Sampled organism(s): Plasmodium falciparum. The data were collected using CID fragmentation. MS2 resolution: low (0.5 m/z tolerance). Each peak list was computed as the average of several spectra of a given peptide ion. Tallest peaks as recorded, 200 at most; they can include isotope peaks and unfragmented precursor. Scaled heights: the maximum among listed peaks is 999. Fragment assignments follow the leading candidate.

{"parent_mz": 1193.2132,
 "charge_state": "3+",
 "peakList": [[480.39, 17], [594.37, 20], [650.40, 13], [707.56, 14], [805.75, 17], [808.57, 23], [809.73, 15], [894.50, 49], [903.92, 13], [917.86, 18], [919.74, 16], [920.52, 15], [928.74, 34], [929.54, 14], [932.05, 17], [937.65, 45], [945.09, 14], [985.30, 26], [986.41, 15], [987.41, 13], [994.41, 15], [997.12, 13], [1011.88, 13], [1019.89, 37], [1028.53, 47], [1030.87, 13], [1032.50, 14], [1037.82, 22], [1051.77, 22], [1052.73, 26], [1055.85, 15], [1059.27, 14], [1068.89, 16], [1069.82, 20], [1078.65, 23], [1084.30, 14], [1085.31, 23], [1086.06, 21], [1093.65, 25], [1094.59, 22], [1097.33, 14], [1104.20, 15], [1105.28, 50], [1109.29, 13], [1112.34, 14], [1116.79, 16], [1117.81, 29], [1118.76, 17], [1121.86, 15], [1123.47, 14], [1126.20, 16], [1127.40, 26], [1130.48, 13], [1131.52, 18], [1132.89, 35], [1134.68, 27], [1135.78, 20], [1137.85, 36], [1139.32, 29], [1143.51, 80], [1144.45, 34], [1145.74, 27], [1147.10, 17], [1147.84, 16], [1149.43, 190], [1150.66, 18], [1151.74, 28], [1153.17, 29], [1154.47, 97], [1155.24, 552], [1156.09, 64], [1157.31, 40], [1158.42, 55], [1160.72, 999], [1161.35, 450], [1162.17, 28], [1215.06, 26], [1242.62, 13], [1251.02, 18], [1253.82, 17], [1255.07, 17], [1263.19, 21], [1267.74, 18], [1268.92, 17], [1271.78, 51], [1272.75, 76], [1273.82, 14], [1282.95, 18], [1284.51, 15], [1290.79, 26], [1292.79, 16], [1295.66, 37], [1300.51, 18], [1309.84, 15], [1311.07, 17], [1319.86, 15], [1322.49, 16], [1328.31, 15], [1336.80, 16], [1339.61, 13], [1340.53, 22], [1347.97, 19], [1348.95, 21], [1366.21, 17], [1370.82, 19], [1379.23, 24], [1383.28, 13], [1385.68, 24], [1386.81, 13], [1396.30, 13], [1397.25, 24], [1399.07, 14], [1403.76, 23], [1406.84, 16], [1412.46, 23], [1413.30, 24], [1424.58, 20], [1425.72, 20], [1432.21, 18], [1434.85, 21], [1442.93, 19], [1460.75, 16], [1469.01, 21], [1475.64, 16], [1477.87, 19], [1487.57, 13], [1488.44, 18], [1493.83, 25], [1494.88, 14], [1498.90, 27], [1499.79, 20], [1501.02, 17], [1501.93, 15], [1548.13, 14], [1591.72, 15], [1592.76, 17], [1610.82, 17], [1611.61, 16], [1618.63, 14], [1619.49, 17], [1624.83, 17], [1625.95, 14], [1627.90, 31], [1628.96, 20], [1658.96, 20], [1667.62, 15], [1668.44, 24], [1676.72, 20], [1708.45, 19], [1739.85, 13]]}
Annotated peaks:
594.37  y5
808.57  y7
937.65  y8
1295.66  y11
1154.47  y19 2+
1397.25  y23 2+
1271.78  b11
1498.90  b13
1627.90  b14
928.74  b16 2+
1149.43  y10-NH3
1493.83  y13-H3PO4
1105.28  y19-H3PO4 2+
1412.46  y24-H3PO4 2+
1469.01  y25-H3PO4 2+
1160.72  prec-H3PO4 3+
809.73  y7 M+1
1494.88  y13-H3PO4 M+1
1499.79  b13 M+1
1628.96  b14 M+1
Best match: ILTSELKNEKDNIENNMS(+79.97)EENDETLNGYIK [98%]
Chemical formula: C146H238N39O61PS
Share of listed intensity explained: 33%
Bonds covered: 9 of 29